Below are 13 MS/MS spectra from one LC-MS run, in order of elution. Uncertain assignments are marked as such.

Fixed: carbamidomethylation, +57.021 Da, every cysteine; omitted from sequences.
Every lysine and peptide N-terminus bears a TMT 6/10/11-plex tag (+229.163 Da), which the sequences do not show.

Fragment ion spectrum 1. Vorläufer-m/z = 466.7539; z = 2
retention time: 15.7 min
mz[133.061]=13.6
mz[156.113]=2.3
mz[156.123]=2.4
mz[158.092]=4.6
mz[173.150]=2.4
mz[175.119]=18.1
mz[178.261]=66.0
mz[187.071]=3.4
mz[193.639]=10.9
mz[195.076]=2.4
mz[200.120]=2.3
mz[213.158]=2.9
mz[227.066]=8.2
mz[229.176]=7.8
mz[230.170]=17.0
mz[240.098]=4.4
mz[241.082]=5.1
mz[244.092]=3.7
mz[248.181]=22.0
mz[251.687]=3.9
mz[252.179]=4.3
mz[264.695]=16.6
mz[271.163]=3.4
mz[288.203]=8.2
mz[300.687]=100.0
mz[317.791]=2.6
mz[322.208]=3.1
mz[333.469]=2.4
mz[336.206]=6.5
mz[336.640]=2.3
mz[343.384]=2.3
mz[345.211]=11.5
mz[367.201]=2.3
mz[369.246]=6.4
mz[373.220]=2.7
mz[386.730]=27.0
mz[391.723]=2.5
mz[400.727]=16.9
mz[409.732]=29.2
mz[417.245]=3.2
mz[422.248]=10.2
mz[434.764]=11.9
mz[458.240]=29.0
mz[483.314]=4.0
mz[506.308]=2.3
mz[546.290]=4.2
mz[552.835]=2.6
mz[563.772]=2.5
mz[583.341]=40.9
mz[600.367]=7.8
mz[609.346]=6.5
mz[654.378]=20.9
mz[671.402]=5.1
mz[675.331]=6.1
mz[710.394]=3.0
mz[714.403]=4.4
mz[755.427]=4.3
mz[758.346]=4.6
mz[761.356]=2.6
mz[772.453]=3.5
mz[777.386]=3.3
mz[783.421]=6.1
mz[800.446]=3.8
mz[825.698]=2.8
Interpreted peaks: none
Rank 1: none found

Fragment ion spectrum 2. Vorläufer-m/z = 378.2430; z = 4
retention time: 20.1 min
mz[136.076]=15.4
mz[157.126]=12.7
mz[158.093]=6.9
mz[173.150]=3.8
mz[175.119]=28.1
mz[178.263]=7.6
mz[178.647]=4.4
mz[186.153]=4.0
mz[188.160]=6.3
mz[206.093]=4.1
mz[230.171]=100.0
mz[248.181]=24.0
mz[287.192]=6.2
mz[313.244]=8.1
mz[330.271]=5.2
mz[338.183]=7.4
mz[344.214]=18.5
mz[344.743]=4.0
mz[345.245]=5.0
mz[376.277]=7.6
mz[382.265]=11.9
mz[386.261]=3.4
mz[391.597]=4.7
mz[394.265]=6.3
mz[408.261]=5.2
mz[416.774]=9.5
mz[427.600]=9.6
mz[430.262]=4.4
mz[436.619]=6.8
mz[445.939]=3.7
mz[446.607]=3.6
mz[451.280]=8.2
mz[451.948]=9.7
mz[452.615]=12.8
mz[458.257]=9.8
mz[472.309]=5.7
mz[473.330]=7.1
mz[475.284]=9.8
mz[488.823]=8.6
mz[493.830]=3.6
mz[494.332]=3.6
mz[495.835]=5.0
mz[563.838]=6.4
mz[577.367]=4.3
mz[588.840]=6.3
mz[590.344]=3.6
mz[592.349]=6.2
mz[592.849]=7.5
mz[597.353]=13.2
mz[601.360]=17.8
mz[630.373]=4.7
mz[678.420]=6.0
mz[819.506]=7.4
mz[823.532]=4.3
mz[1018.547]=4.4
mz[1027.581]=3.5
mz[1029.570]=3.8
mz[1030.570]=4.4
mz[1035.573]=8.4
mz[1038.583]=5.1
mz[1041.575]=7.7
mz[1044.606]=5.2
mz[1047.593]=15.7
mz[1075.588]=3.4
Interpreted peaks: y1 (175.119), y2 (338.183), b1 (287.192), b2 (344.214), b3 (458.257), b4^2+ (408.261), b5^3+ (391.597), y1-NH3 (158.093), y3-NH3 (678.420), a3 (430.262), immonium Y (136.076), whole tag (230.171)
Rank 1: GGNKKYR (90%)
Elemental formula: C59[13C]12H119N16[15N]3O16
Calculated mass: 1508.9396 Da

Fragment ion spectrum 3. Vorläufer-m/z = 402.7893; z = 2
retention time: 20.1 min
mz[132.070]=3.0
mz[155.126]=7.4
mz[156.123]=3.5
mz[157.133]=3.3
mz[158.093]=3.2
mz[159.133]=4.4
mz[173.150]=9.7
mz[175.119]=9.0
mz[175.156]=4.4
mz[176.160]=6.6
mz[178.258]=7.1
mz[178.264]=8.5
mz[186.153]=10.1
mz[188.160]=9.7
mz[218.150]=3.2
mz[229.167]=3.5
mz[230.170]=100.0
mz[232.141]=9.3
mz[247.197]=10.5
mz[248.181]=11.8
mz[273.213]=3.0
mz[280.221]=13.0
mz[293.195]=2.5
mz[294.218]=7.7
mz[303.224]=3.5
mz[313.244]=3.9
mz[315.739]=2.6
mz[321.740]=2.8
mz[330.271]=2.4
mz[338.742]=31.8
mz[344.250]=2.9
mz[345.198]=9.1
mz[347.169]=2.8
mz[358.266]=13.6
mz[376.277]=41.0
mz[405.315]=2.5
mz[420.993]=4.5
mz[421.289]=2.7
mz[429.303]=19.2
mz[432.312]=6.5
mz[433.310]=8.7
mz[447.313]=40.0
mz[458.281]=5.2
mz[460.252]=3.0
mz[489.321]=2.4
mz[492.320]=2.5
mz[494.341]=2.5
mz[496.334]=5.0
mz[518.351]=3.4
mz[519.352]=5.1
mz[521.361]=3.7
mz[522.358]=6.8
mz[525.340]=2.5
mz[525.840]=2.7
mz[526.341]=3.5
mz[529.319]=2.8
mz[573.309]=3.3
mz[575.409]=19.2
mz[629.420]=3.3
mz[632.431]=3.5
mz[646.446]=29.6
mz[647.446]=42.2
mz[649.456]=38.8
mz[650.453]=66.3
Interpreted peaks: none
Rank 1: no reliable match

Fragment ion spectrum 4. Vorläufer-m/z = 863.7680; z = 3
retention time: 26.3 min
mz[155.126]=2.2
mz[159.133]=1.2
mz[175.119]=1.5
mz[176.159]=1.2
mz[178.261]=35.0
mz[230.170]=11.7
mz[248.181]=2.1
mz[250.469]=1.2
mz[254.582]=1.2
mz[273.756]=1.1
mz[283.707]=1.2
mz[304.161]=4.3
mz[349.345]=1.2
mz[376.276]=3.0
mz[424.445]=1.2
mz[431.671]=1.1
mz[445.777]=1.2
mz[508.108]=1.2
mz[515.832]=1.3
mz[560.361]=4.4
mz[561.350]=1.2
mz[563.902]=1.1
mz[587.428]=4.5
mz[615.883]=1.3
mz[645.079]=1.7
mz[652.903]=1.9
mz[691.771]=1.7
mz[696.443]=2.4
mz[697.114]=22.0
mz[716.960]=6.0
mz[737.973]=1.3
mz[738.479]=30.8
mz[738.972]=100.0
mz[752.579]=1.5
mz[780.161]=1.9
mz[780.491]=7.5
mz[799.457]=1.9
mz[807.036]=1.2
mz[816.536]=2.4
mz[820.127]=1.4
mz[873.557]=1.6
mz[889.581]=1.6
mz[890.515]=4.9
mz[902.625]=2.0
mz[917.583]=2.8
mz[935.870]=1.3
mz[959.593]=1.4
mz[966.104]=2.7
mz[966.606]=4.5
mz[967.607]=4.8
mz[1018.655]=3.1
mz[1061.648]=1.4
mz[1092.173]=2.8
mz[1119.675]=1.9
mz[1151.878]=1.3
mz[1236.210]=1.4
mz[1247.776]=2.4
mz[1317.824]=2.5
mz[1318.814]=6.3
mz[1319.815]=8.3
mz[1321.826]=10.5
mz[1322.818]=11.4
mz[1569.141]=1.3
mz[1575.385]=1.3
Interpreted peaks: none
Rank 1: unidentified

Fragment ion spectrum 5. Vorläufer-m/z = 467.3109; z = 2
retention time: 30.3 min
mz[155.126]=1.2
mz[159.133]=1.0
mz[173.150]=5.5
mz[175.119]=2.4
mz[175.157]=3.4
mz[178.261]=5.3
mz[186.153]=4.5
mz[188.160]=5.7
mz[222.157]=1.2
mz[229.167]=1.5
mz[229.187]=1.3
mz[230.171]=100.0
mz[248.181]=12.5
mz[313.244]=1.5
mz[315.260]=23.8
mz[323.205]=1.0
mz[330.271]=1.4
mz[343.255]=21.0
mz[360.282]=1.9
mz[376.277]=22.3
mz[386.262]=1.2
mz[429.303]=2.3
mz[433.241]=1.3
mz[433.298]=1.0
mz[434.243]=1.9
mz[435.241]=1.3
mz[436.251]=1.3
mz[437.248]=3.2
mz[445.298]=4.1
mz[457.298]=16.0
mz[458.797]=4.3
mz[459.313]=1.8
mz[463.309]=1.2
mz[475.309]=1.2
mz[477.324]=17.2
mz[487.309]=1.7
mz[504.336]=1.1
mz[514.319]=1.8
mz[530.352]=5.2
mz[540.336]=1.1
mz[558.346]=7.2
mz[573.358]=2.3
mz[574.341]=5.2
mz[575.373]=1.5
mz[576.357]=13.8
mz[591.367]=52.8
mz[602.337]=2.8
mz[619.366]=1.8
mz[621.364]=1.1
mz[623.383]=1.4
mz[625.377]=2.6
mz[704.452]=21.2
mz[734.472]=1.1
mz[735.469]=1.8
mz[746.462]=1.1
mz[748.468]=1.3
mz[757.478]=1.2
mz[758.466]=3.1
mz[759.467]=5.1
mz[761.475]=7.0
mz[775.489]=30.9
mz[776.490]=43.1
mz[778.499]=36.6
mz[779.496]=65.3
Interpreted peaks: none
Rank 1: no peptide assigned

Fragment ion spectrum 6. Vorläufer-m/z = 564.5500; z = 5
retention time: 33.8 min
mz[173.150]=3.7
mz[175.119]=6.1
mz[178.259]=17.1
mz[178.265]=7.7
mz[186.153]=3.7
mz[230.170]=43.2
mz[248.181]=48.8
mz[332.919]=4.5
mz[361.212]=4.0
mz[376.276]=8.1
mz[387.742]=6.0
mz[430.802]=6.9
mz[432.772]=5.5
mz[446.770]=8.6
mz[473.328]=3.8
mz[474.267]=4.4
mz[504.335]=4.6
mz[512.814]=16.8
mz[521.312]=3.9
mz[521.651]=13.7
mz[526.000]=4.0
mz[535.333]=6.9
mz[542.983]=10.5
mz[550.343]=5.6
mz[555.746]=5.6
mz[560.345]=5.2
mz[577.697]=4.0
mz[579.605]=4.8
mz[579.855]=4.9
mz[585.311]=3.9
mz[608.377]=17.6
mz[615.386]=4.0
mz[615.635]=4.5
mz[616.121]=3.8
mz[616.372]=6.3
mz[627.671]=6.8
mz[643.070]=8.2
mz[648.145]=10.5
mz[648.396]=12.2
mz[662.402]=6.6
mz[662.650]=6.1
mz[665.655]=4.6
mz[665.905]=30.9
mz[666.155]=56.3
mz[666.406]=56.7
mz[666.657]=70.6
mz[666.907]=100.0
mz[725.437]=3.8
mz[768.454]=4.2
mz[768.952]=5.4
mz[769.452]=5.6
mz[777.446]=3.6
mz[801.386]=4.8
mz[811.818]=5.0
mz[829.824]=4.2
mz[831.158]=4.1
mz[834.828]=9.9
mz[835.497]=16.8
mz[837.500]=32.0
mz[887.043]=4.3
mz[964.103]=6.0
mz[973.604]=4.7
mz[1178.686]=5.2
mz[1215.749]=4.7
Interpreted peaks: y1 (376.276), y2 (504.335), y6 (1215.749), y6^2+ (608.377), y9^3+ (577.697), y11^2+ (964.103), y11^3+ (643.070), b1 (361.212), b4^2+ (446.770), b9^3+ (535.333), y4-NH3 (973.604), whole tag (230.170)
Rank 1: MSSKPVTGKPQKEQK (65%)

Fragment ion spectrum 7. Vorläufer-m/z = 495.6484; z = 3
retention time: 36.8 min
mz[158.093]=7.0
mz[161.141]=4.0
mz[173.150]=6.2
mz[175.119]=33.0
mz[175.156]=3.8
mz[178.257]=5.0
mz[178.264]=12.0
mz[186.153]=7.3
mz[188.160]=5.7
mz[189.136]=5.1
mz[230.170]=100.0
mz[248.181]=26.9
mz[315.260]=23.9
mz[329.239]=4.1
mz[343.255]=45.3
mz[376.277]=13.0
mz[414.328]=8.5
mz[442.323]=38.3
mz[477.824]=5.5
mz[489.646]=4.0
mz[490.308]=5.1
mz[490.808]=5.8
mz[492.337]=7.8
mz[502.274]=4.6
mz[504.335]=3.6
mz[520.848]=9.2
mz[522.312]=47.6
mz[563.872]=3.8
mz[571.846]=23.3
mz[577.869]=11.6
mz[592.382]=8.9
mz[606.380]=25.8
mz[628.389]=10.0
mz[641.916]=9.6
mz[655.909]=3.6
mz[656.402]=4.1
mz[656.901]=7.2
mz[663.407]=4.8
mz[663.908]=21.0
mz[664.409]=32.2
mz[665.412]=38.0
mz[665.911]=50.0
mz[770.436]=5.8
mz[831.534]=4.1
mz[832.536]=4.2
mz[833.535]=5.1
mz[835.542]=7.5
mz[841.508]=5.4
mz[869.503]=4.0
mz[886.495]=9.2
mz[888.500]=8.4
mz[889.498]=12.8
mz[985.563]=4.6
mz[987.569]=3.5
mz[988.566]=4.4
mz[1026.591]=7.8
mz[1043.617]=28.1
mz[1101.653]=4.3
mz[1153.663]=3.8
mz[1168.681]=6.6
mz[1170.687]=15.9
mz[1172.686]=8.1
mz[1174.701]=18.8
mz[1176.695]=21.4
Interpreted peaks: y1 (175.119), y5 (502.274), y8 (1043.617), y8^2+ (522.312), y9^2+ (571.846), b1 (343.255), b2 (442.323), b5^2+ (492.337), b6^2+ (520.848), b7^2+ (577.869), b8^2+ (606.380), b9^2+ (655.909), y1-NH3 (158.093), y8-NH3 (1026.591), a1 (315.260), a2 (414.328), p-H2O^3+ (489.646), internal PSKGNG (770.436), whole tag (230.170)
Rank 1: LVPSKGNGVR (99%)
Elemental formula: C60[13C]8H119N17[15N]2O17
Calculated mass: 1483.9240 Da

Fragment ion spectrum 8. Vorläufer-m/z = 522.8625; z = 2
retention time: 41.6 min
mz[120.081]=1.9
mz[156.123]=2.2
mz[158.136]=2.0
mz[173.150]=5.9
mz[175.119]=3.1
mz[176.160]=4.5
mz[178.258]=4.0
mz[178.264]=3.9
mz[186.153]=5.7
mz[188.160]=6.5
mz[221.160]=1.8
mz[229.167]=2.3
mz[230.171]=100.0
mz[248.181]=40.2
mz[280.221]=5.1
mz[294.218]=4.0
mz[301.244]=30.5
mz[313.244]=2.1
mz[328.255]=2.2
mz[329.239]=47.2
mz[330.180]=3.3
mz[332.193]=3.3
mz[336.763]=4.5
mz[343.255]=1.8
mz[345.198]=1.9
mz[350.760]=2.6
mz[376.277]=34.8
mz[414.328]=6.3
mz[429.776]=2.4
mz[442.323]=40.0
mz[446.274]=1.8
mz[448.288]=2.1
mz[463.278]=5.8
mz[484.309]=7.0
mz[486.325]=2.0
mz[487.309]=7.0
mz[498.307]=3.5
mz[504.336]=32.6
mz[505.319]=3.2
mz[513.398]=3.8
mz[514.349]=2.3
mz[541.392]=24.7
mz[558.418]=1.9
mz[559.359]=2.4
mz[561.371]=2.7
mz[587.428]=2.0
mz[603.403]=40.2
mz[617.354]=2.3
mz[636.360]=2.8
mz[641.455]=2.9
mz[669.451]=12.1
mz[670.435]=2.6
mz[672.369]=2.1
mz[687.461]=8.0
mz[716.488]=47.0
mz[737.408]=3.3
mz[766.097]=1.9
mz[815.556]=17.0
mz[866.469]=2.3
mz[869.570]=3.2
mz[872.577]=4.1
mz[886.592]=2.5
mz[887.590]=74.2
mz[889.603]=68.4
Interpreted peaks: none
Rank 1: unknown

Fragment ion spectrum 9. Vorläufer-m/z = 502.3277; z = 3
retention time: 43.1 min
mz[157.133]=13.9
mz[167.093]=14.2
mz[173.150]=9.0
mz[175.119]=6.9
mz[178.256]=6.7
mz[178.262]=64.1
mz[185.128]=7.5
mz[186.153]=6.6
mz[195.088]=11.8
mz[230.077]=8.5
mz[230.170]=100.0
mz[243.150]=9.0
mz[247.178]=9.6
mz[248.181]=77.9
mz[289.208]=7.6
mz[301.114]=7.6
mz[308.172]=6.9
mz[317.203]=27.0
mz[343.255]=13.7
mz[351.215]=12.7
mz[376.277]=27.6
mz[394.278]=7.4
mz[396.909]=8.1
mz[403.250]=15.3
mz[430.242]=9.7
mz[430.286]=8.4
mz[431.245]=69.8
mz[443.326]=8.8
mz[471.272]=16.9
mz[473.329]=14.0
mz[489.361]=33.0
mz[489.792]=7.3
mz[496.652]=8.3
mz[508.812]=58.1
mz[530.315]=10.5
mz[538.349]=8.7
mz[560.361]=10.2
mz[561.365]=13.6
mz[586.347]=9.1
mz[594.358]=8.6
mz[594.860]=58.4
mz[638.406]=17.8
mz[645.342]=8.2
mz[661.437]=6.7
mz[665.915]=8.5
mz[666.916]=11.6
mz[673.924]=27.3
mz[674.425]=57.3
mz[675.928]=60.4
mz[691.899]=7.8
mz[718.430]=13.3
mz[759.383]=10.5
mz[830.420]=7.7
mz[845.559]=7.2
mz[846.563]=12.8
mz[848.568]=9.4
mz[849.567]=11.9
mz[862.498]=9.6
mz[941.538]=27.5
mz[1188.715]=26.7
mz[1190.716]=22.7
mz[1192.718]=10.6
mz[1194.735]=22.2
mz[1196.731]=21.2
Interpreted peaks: y1 (376.277), y2 (489.361), y4 (718.430), y5^2+ (538.349), b1 (317.203), b2 (430.286), b3^2+ (394.278), b5^2+ (508.812), a1 (289.208), p-NH3^3+ (496.652), whole tag (230.170)
Rank 1: SLKNDLK (65%)

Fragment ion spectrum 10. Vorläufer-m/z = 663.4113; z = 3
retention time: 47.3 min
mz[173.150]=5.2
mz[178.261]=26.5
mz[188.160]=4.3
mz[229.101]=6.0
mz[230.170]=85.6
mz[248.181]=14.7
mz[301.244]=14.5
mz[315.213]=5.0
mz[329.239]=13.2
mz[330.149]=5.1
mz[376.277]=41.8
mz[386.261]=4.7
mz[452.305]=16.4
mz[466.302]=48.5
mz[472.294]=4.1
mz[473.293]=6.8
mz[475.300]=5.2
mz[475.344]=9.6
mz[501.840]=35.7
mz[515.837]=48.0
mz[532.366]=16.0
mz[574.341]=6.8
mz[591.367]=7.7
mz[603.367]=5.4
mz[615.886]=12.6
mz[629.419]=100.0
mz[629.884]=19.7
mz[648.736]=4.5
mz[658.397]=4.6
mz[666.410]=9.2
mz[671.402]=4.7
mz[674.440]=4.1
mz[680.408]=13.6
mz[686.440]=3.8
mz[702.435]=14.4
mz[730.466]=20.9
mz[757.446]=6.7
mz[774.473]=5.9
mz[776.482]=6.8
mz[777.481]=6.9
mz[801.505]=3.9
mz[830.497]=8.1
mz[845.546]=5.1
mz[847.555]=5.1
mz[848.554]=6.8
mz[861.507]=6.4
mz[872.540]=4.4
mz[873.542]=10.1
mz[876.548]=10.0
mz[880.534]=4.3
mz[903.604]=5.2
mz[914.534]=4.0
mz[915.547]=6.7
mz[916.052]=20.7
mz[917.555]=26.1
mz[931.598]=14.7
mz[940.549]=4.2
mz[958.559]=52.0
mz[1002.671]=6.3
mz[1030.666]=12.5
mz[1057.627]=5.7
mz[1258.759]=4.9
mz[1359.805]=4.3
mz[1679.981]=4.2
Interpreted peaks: y1 (376.277), y2 (475.344), y3 (532.366), y4 (629.419), y4^2+ (315.213), y5 (730.466), y6 (861.507), y7 (958.559), y8 (1057.627), y12^2+ (830.497), b1 (329.239), b2 (386.261), b3 (473.293), b4 (574.341), b5 (931.598), b5^2+ (466.302), b6 (1030.666), b6^2+ (515.837), b8 (1258.759), b8^2+ (629.884), b9 (1359.805), b9^2+ (680.408), b11^2+ (757.446), y7-H2O (940.549), b9-H2O^2+ (671.402), a1 (301.244), a5 (903.604), a6 (1002.671), internal PM (229.101), internal PMT (330.149), internal GSTK (603.367), whole tag (230.170)
Rank 1: VGSTKVPMTPGVK (99%)
Elemental formula: C81[13C]12H161N18[15N]3O23S
Calculated mass: 1987.2109 Da

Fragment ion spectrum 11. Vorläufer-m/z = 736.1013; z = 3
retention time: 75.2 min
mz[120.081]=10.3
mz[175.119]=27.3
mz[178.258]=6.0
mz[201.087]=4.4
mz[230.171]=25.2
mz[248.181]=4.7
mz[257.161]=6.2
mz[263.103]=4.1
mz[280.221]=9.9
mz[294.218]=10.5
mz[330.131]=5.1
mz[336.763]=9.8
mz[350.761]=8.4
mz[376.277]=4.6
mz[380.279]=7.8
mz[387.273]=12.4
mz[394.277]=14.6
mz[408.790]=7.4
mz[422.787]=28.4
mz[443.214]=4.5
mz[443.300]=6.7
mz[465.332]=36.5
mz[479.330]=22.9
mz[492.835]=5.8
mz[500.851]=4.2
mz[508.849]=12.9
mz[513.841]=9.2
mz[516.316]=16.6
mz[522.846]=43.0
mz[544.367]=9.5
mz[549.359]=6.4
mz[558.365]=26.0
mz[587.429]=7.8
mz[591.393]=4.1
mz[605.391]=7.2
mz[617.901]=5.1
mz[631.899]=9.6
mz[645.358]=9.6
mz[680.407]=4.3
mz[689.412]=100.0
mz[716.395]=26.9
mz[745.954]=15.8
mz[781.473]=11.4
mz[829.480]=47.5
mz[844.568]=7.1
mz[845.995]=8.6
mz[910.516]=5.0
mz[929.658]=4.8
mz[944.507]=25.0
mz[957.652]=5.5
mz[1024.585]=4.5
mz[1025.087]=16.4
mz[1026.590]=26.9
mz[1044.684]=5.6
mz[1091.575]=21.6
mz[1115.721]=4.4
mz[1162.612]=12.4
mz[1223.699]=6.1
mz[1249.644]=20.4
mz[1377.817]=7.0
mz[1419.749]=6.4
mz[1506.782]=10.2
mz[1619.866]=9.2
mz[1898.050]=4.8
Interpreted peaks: y1 (175.119), y3 (387.273), y4 (516.316), y5 (645.358), y6 (716.395), y7 (829.480), y8 (944.507), y9 (1091.575), y10 (1162.612), y11 (1249.644), y13 (1419.749), y14 (1506.782), y15 (1619.866), b1 (587.429), b1^2+ (294.218), b2^2+ (350.761), b3^2+ (394.277), b4 (844.568), b4^2+ (422.787), b5 (957.652), b5^2+ (479.330), b6 (1044.684), b6^2+ (522.846), b7 (1115.721), b7^2+ (558.365), b8^2+ (631.899), b9 (1377.817), b9^2+ (689.412), b10^2+ (745.954), b11^2+ (781.473), b12^2+ (845.995), b13^2+ (910.516), y2-NH3 (257.161), b6-H2O^2+ (513.841), b7-H2O^2+ (549.359), b9-H2O^2+ (680.407), a5 (929.658), internal AE (201.087), internal FD (263.103), internal AEE (330.131), internal IAEE (443.214), immonium F (120.081), whole tag (230.171)
Rank 1: KLSGLSAFDIAEELVR (99%)
Elemental formula: C94[13C]8H170N22[15N]2O29
Calculated mass: 2205.2775 Da

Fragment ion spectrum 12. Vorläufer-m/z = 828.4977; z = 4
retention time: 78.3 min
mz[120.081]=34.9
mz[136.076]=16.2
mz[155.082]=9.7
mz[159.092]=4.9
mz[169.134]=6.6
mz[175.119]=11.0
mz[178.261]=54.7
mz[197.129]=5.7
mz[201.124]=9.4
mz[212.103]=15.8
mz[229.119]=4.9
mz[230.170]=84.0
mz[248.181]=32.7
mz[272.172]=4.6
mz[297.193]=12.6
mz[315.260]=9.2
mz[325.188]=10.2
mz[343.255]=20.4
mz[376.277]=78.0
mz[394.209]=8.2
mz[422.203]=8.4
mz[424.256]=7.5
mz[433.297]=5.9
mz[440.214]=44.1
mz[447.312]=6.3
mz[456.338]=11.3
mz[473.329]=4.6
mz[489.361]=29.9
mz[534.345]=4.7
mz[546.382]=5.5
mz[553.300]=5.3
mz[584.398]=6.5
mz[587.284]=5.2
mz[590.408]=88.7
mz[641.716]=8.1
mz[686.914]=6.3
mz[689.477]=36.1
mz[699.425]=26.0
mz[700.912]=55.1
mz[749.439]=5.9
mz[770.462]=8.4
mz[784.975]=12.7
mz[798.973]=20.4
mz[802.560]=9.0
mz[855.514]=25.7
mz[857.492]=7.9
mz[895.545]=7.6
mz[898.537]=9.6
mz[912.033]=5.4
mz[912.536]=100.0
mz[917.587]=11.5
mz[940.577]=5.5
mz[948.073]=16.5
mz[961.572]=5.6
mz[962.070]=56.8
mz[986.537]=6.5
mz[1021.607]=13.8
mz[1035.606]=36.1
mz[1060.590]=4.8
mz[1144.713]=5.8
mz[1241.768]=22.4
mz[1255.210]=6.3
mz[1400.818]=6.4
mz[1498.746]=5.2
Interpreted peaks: y1 (376.277), y2 (489.361), y3 (590.408), y4 (689.477), y5 (802.560), y6 (917.587), y9 (1144.713), y10 (1241.768), b1 (343.255), b2 (456.338), b3 (584.398), b4 (699.425), b5 (770.462), b6 (857.492), b7 (986.537), b9 (1400.818), b9^2+ (700.912), b10^2+ (749.439), b11^2+ (798.973), b12^2+ (855.514), b13^2+ (912.536), b14^2+ (962.070), b15^2+ (1035.606), b20^2+ (1255.210), a1 (315.260), internal PG (155.082), internal PV-CO (169.134), internal PV (197.129), internal VT (201.124), internal PGG (212.103), internal LD (229.119), internal PGGL (325.188), internal PVLN (424.256), internal PGGLD (440.214), internal PGGLDL (553.300), immonium F (120.081), whole tag (230.170)
Rank 1: ILQDASEGKPVLNVFPGGLDLVTLK (99%)
Elemental formula: C144[13C]12H259N32[15N]3O42
Calculated mass: 3309.9520 Da

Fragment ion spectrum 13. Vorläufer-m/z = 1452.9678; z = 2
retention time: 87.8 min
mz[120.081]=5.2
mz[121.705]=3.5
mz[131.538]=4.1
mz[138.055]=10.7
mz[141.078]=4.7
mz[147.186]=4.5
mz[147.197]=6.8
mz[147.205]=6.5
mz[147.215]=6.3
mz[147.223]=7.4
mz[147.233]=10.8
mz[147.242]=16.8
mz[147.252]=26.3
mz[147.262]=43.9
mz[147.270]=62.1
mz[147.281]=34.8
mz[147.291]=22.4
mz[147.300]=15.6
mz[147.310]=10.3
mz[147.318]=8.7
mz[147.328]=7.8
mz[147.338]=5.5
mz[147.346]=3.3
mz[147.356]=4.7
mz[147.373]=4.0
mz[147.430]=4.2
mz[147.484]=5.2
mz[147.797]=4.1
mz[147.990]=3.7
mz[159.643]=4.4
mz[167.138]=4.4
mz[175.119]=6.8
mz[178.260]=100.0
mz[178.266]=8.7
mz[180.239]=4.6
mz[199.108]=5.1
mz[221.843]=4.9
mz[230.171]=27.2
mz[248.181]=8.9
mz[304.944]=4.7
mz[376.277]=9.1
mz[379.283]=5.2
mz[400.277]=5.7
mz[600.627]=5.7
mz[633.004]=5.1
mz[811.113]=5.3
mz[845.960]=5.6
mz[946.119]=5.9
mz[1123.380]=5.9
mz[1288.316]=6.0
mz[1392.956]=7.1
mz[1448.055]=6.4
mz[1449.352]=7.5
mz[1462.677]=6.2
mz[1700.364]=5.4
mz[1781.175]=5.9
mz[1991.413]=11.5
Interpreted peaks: none
Rank 1: unidentified

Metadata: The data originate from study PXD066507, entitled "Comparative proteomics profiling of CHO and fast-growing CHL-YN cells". The biological material was derived from Cricetulus griseus. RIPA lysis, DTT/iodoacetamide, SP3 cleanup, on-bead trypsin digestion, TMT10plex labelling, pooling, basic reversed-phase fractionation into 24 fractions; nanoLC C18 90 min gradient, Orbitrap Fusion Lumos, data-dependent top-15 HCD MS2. Recorded for this sample: tmt channels: CHO-K1-IgG cells, CHL-YN-IgG cells, lung tissue (triplicates); fraction: 24. Digestion was done with trypsin. These are HCD spectra acquired on Orbitrap Fusion Lumos.